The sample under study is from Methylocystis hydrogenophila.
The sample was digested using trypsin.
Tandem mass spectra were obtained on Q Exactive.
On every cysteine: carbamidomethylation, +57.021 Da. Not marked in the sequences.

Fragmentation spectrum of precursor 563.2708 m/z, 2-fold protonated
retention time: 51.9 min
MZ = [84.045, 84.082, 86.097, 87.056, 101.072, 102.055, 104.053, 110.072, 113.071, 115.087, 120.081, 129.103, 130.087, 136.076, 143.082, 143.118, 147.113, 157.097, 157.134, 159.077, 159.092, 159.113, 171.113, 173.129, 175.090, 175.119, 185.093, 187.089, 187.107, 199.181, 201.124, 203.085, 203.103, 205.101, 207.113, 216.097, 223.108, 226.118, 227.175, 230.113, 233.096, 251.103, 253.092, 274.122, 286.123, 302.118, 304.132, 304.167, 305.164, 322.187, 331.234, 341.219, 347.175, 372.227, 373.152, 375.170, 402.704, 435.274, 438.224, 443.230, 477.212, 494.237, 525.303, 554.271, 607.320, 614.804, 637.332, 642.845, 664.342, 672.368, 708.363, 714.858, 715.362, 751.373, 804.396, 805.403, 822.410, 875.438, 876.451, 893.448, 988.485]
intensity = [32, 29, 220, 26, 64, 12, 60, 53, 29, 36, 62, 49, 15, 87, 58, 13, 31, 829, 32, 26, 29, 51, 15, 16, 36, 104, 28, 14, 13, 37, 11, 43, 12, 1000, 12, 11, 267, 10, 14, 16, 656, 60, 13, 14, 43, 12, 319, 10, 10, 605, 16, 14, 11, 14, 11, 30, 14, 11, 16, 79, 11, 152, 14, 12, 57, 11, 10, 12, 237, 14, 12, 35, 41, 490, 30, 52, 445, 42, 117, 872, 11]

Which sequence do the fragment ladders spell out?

With a charge of 2+, the precursor at m/z 563.2708 amounts to 1124.527 Da as a neutral molecule.

Stepping through the y ions from the C-terminus, beginning from water plus a proton (19.018):
y1 175.119: +156.101 = R
y2 322.187: +147.068 = F
y4 494.237: +172.050 = a gap (could be D + G, in either order)
y5 607.320: +113.083 = L/I
y6 664.342: +57.022 = G
y7 751.373: +87.031 = S
y8 822.410: +71.037 = A
y9 893.448: +71.038 = A
End of the y ladder to MH+: 232.09 = a gap (could be M + T, in either order)

The b ions, taken from the N-terminus, build up from a proton (1.007):
b2 233.096: +232.089 = a gap (could be M + T, in either order)
b3 304.132: +71.036 = A
b4 375.170: +71.038 = A

Putting the steps together: [232.089]AASGL[172.050]FR. This is not a full sequence. Mass does not tell L from I, so L stands for either.

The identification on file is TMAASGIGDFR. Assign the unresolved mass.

The gap of 232.089 is TM, calculated 232.088.
The gap of 172.050 is GD, calculated 172.048.
Peptide mass: 1124.528 Da (calculated).

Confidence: 0.99
Assignments: 86.10 = imm(L/I) | 104.05 = imm(M) | 115.09 = int. AA-CO | 120.08 = imm(F) | 143.08 = int. AA | 143.12 = int. GI-CO | 159.08 = int. AS | 171.11 = int. GI | 175.09 = int. MA-CO | 175.12 = y1+ | 203.09 = int. MA | 205.10 = a2+ | 216.10 = int. ASG | 230.11 = int. AAS | 233.10 = b2+ | 274.12 = int. MAA | 286.12 = b3-H2O+ | 304.13 = b3+ | 304.17 = y5++ | 305.16 = y2-NH3+ | 322.19 = y2+ | 347.18 = a4+ | 375.17 = b4+ | 402.70 = y8-H2O++ | 438.22 = y9-H2O++ | 477.21 = y4-NH3+ | 494.24 = y4+ | 554.27 = precursor-H2O++ | 607.32 = y5+ | 664.34 = y6+ | 751.37 = y7+ | 804.40 = y8-H2O+ | 822.41 = y8+ | 875.44 = y9-H2O+ | 893.45 = y9+